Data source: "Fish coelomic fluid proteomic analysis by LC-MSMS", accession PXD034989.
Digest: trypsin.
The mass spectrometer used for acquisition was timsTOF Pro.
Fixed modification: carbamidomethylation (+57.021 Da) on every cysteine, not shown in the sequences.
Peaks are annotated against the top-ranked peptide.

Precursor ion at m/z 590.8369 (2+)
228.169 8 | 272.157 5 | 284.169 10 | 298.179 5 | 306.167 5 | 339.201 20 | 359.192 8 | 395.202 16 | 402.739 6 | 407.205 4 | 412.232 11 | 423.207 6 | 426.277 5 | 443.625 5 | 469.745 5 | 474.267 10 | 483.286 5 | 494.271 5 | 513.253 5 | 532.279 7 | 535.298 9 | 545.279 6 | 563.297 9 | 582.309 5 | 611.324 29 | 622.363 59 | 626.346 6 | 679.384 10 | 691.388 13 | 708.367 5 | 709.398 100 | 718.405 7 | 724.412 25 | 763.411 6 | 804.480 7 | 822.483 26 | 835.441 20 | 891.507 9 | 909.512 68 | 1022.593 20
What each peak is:
272.157: b3
284.169: y2
339.201: PLQ internal
359.192: b4
395.202: y3-NH3
402.739: y7-H2O++
412.232: y3
622.363: y5
691.388: y6-H2O
709.398: y6
804.480: y7-H2O
822.483: y7
891.507: y8-H2O
909.512: y8
1022.593: y9
Match: SALSISPLQHK
Reliability: 0.99
Could also be: nothing close